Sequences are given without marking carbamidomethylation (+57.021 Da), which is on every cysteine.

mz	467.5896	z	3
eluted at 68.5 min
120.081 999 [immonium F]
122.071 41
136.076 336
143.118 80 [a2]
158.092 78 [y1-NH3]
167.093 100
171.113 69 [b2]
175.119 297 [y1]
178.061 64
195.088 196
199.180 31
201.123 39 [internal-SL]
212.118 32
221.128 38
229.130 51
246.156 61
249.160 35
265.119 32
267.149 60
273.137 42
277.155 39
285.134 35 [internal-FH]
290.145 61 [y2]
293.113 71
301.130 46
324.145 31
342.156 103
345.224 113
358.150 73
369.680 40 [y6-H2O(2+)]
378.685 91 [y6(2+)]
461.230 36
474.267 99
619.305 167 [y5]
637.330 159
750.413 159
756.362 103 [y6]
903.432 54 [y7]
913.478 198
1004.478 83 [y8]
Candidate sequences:
1. LGLITFHSLEDR: 0.99
Modified residues: none
Formula: C63H101N17O19
Theoretical neutral mass: 1399.7460 Da
Precursor mass error: +0.7 ppm
Explained intensity: 49%
Backbone bonds with an ion: 7 of 11
Protein: Ribosomal RNA small subunit methyltransferase H (rsmH, P62477)
Protein positions: 237-248

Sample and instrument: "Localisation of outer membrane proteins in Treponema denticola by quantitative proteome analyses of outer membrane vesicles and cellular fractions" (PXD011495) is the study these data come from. Sample from Treponema denticola ATCC 35405. Conditions of this sample: strain: ATCC 35405. Proteolysis: trypsin. Acquisition instrument: Q Exactive.